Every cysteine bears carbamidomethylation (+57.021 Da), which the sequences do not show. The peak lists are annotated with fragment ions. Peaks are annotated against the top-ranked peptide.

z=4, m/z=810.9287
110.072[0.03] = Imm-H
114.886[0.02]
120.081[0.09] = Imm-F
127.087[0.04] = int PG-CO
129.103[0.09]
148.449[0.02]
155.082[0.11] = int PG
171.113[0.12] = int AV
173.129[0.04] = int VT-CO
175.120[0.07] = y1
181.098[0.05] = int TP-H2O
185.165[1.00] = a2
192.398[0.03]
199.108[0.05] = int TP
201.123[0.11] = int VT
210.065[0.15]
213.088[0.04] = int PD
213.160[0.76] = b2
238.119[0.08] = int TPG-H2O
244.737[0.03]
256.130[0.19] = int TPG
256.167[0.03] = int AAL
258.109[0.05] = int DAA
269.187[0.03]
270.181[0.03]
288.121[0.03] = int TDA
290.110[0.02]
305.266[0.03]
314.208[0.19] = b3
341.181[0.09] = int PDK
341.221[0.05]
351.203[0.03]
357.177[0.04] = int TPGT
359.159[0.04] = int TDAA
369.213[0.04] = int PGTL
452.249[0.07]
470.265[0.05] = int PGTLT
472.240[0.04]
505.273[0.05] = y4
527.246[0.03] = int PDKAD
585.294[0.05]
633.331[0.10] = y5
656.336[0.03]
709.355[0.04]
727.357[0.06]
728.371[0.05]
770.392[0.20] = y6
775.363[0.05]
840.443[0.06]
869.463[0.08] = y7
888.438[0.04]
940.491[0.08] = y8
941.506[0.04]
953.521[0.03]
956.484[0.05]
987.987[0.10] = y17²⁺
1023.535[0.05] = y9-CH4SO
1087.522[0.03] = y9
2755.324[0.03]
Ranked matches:
  IVTPGTLTDAALLPDKADTFLM[Oxidation]AVHQQTTR (0.90)
PTMs: oxidation on M22
Monoisotopic mass: 3239.6860 Da
Intensity explained: 77%
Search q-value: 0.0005
Source protein: DNA mismatch repair protein MutS (mutS, Q0KCC0)
Protein positions: 124-153

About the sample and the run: The sample derives from Cupriavidus necator H16. Sample details: strain: Re2058/pCB113 (derived from H16); material: promoter pull-down eluate from crude protein extract; medium: mineral salts medium with canola oil and urea; treatment: promoter DNA pull-down. Cleavage enzyme: trypsin. Acquired on Q Exactive HF. Where isotope peaks gave a fragment's charge, it was converted to its singly charged m/z.